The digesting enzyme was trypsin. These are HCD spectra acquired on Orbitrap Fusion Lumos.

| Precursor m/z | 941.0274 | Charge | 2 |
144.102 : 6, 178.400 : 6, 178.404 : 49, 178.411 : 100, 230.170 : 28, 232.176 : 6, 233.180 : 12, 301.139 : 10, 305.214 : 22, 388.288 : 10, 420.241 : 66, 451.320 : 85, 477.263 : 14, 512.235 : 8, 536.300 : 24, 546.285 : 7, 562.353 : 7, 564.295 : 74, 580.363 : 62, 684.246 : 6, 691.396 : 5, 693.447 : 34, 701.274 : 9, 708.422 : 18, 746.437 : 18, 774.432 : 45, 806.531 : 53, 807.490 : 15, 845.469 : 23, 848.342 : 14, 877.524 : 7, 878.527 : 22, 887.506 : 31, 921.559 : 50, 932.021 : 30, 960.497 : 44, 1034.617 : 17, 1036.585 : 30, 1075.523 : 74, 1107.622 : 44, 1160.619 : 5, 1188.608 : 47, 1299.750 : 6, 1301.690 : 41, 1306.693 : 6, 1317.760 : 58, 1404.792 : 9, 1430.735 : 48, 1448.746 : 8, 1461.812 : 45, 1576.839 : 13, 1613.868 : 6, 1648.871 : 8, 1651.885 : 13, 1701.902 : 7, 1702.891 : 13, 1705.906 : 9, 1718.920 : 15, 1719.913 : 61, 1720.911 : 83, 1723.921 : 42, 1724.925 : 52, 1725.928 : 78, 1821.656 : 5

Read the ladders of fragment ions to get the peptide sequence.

Precursor record: m/z 941.0274 | charge 2+ | neutral mass 1880.040 Da.

y series, read from the C-terminus, beginning at water plus a proton (19.018):
y1 451.320: +432.302 = K(+304.21)
y2 580.363: +129.043 = E
y3 693.447: +113.084 = L/I
y4 806.531: +113.084 = L/I
y5 921.559: +115.028 = D
y6 1036.585: +115.026 = D
y7 1107.622: +71.037 = A
y9 1317.760: +210.138 = a gap consistent with L/I + P
y10 1404.792: +87.032 = S
y11 1461.812: +57.020 = G
End of the y ladder to MH+: 419.24 = D with the terminal +304.21

b ions: N-terminus first, starting mass one proton (1.007):
b1 420.241: +419.234 = D with the terminal +304.21
b2 477.263: +57.022 = G
b3 564.295: +87.032 = S
b5 774.432: +210.137 = a gap consistent with L/I + P
b6 845.469: +71.037 = A
b7 960.497: +115.028 = D
b8 1075.523: +115.026 = D
b9 1188.608: +113.085 = L/I
b10 1301.690: +113.082 = L/I
b11 1430.735: +129.045 = E
From the last b ion to the whole peptide (MH+, less water): 432.30 = K(+304.21)

Sequence with mass gaps: (tmtpro)-DGS[210.137 Da]ADDLLEK(tmtpro). L stands for leucine or isoleucine, which have the same mass.

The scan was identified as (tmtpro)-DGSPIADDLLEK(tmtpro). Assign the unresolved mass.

- PI: calculated 210.137, observed 210.137
Peptide mass: 1880.039 Da (calculated).

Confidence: 0.99
Assignments:
- tag ion, 305.214
- b1, 420.241
- y1, 451.320
- b2, 477.263
- PIADD internal, 512.235
- a3, 536.300
- b3-H2O, 546.285
- y2-H2O, 562.353
- b3, 564.295
- y2, 580.363
- y3, 693.447
- a5, 746.437
- b5, 774.432
- y4, 806.531
- b6, 845.469
- y5, 921.559
- p-H2O(2+), 932.021
- b7, 960.497
- y6, 1036.585
- b8, 1075.523
- y7, 1107.622
- a9, 1160.619
- b9, 1188.608
- y9-H2O, 1299.750
- b10, 1301.690
- y9, 1317.760
- y10, 1404.792
- b11, 1430.735
- y11, 1461.812